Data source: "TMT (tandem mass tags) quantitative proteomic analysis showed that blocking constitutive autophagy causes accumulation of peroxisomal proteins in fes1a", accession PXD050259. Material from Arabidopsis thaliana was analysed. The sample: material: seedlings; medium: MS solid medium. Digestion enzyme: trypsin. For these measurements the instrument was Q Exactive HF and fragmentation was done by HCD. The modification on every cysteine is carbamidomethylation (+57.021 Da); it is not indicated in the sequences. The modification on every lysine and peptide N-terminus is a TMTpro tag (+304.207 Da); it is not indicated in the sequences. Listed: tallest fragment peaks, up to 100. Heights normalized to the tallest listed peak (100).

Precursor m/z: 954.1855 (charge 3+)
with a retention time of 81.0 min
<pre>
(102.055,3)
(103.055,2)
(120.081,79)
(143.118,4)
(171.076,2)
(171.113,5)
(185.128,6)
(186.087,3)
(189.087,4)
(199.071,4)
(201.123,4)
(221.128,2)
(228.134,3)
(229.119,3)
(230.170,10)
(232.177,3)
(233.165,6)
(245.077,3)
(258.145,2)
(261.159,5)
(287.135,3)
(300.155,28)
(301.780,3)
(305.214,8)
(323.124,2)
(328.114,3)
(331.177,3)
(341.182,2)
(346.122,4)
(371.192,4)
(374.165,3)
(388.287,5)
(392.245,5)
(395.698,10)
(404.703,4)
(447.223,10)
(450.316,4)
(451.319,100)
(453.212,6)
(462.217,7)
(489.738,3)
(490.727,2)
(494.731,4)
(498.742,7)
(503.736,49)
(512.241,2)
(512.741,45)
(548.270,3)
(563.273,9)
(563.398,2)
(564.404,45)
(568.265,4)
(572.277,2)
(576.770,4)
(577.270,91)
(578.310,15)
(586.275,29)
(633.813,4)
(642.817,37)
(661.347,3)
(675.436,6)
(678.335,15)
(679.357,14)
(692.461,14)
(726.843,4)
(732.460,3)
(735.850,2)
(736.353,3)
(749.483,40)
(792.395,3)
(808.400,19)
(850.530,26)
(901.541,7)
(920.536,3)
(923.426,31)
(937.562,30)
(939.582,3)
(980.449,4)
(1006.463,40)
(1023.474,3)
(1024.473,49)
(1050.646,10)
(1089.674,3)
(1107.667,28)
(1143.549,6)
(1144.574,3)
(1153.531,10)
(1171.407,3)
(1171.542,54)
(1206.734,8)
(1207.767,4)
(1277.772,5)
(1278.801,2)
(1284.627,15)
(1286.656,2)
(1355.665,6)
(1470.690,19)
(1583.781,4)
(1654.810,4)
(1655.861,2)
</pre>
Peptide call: SGETEDTFIADLAVGLSTGQIK
Est. probability: 99%
Other candidates: none found
Modified residues: only the fixed ones
Formula: C113[13C]14H208N26[15N]4O43
Theoretical neutral mass: 2859.5363 Da
Precursor error: -0.6 ppm
Backbone bonds with an ion: 20 of 21
Measured neutral mass: 2859.535 Da
Residues the ladder does not order: G2-E3
Assigned peaks: y1 at 451.319, imm F at 120.081, b8 at 1171.542, b7 at 1024.473, y2 at 564.404, y4 at 749.483, b7-H2O at 1006.463, b6 at 923.426, y6 at 937.562, IAD internal at 300.155, y8 at 1107.667, y5 at 850.530, b11 at 1470.690, b5 at 808.400, b3 at 578.310, b9 at 1284.627, b4 at 679.357, y3 at 692.461, b8-H2O at 1153.531, FIAD internal at 447.223, y7 at 1050.646, y9 at 1206.734, tag ion at 305.214, y3-NH3 at 675.436, IA internal at 185.128, b10 at 1355.665, a8 at 1143.549, FI-CO internal at 233.165, b1 at 392.245, AV internal at 171.113, FI internal at 261.159, y10 at 1277.772, ADLA internal at 371.192, b13 at 1654.810, b12 at 1583.781, LS internal at 201.123, ST internal at 189.087, AV-CO internal at 143.118, TED internal at 346.122, STGQ internal at 374.165, DL internal at 229.119, GQ internal at 186.087, TED-H2O internal at 328.114, b4-H2O at 661.347, imm E at 102.055, TGQ internal at 287.135, y6-NH3 at 920.536, AVG internal at 228.134, y4-NH3 at 732.460, ED internal at 245.077, ST-H2O internal at 171.076, GLS internal at 258.145